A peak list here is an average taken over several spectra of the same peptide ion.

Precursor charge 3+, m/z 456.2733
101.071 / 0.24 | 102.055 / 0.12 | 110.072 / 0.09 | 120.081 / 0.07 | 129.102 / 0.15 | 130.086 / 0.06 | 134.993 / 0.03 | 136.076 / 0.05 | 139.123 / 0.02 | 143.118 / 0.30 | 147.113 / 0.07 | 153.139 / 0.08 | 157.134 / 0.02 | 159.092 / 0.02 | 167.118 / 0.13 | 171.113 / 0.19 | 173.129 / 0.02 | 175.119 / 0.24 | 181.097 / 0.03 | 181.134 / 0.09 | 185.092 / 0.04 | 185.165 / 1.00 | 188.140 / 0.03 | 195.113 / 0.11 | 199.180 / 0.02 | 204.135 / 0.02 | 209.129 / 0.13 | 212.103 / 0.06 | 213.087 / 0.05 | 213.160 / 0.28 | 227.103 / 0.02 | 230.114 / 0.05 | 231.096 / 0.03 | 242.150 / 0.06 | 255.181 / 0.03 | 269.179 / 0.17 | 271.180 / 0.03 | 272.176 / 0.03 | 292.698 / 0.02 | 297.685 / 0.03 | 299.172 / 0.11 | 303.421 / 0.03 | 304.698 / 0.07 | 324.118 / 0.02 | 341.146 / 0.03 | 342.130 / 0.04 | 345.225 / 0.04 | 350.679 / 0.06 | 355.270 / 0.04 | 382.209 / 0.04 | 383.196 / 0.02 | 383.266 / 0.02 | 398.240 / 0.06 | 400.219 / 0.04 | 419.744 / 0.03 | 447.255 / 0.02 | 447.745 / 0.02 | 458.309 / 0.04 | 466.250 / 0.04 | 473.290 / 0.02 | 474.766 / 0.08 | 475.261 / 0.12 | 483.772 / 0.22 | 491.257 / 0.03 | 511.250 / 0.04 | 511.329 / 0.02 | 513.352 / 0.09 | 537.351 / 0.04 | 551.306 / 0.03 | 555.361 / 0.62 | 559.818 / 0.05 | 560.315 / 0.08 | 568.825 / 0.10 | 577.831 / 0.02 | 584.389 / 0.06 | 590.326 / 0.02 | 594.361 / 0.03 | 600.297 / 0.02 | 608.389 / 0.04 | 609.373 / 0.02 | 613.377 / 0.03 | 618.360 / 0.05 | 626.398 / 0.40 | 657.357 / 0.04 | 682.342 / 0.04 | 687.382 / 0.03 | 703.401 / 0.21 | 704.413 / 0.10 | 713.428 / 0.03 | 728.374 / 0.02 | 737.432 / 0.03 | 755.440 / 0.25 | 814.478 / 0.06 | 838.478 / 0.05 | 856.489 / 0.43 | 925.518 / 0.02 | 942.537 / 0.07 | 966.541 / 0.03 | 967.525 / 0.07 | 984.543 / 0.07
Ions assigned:
m/z 175.119: y1
m/z 345.225: y2
m/z 458.309: y3
m/z 555.361: y4
m/z 626.398: y5
m/z 755.440: y6
m/z 856.489: y7
m/z 984.543: y8
m/z 577.831: y10 2+
m/z 213.160: b2
m/z 383.266: b4
m/z 511.329: b5
m/z 537.351: y4-H2O
m/z 609.373: y5-NH3
m/z 737.432: y6-H2O
m/z 838.478: y7-H2O
m/z 419.744: y7-H2O 2+
m/z 966.541: y8-H2O
m/z 967.525: y8-NH3
m/z 483.772: y8-H2O 2+
m/z 568.825: y10-H2O 2+
m/z 618.360: y11-H2O 2+
m/z 594.361: b6-H2O
m/z 185.165: a2
m/z 355.270: a4
m/z 171.113: internal-GL
m/z 212.103: internal-QT-H2O
m/z 213.087: internal-TE-H2O
m/z 230.114: internal-QT
m/z 231.096: internal-TE
m/z 242.150: internal-LQ
m/z 299.172: internal-GLQ
m/z 398.240: internal-VGLQ
m/z 400.219: internal-GLQT
m/z 101.071: Imm-Q
m/z 102.055: Imm-E
m/z 143.118: Imm-K(ac)
Assignment: IVGLQTEAPLK[Acetyl]R 99%
Mods: acetylation on K11; Intensity explained: 62%; Species: Escherichia coli

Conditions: The material is from Escherichia coli. Tandem mass spectra were obtained by HCD.